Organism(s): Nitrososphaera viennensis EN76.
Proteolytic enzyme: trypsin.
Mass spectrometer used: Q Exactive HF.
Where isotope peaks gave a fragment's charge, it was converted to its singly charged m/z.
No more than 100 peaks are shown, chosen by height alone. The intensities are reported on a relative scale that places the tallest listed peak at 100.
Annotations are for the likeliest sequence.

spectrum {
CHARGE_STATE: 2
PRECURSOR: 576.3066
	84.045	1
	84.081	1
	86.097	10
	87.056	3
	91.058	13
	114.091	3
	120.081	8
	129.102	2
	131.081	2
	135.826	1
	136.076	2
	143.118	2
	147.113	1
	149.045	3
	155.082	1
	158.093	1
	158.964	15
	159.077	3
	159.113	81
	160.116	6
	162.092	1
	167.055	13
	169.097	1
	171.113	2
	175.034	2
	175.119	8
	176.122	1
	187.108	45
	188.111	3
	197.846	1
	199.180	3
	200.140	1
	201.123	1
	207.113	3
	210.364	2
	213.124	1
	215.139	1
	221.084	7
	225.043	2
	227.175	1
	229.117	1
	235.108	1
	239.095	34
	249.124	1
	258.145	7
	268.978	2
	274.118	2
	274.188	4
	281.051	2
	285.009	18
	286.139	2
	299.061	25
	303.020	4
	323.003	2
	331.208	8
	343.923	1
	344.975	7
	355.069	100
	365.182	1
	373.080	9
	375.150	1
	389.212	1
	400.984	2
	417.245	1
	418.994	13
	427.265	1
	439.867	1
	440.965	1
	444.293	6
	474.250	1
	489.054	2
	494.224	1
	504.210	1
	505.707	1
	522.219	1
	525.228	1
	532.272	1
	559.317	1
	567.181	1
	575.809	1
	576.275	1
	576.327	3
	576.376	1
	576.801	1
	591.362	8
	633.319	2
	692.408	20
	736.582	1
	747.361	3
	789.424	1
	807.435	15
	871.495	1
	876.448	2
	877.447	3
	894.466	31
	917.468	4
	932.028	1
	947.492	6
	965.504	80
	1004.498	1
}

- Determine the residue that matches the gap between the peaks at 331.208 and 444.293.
  With a residue mass of 113.084, leucine or isoleucine (L/I) matches the gap of 113.085.

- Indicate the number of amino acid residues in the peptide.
  11 amino acid residues.

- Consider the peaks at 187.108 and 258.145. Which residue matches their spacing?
  The residue mass of alanine (A) is 71.037, which matches the gap of 71.037.

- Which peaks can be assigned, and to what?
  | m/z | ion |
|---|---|
| 175.12 | y1 |
| 274.19 | y2 |
| 331.21 | y3 |
| 444.29 | y4 |
| 591.36 | y5 |
| 692.41 | y6 |
| 807.44 | y7 |
| 894.47 | y8 |
| 965.50 | y9 |
| 187.11 | b2 |
| 258.15 | b3 |
| 158.09 | y1-17 |
| 427.27 | y4-17 |
| 789.42 | y7-18 |
| 877.45 | y8-17 |
| 947.49 | y9-18 |
| 474.25 | y9-18(2+) |
| 169.10 | b2-18 |
| 159.11 | a2 |
| 131.08 | int(AS-28) |
| 143.12 | int(VA-28) |
| 159.08 | int(AS) |
| 171.11 | int(VA) |
| 249.12 | int(TF) |
| 375.15 | int(ASDT) |
| 86.10 | L/I immonium |
| 120.08 | F immonium |
| 160.12 | a2 M+1 |
| 176.12 | y1 M+1 |
| 188.11 | b2 M+1 |

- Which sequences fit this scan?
  SVASDTFIGVR
ID confidence: 0.99

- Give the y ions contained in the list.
  y1, y2, y3, y4, y5, y6, y7, y8 and y9.

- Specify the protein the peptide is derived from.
  Putative CRISPR-associated protein Cas7 (cas7-2, A0A060HTS9), residues 295 to 305.

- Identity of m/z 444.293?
  What appears at m/z 444.293 is y4, namely the last 4 residues (IGVR), charge 1+.